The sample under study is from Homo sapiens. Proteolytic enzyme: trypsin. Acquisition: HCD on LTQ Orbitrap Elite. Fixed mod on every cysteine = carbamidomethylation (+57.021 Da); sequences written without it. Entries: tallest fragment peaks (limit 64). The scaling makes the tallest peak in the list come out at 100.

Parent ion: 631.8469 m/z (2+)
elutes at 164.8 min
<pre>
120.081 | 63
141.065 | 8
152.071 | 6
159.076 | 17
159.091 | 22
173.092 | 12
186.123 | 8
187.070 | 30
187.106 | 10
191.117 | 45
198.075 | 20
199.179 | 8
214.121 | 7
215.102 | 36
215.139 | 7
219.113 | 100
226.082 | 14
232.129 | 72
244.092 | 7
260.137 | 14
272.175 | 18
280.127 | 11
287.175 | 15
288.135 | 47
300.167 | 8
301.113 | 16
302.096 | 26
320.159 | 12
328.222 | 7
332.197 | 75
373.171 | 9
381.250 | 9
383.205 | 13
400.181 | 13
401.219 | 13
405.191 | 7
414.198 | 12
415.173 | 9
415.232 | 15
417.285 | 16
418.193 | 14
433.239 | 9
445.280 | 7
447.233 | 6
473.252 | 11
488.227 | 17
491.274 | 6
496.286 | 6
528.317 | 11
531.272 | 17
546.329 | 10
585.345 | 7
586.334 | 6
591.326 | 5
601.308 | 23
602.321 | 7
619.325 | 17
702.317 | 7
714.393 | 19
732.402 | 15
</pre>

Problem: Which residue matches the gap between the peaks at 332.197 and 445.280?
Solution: Measured gap 113.083 versus residue mass 113.084: a match to leucine or isoleucine (L/I).

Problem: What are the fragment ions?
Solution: 232.129: y2 +NV | 418.193: y4 +GE | 531.272: y5 +I | 219.113: b2 +FA | 332.197: b3 +L | 445.280: b4 +I | 546.329: b5 +T | 732.402: b6 +W | 215.102: y2-NH3 | 400.181: y4-H2O | 528.317: b5-H2O | 714.393: b6-H2O | 191.117: a2 | 417.285: a4 | 159.076: int. GE-CO | 187.070: int. GE | 215.139: int. IT | 226.082: int. EN-H2O | 244.092: int. EN | 260.137: int. TW-CO | 288.135: int. TW | 301.113: int. GEN | 328.222: int. LIT | 383.205: int. ITW-H2O | 401.219: int. ITW | 414.198: int. IGEN | 120.081: immonium F | 159.091: immonium W

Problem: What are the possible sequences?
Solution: FALITWIGENV
Match confidence: 90%

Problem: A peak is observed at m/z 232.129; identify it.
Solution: Ion: y2. m/z: 232.129. Corresponds to the last 2 residues (NV), charge 1+.

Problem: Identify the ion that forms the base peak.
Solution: The annotation at m/z 219.113 is b2, which stands for the first 2 residues (FA), charge 1+.

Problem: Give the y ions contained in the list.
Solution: y2, y4 and y5.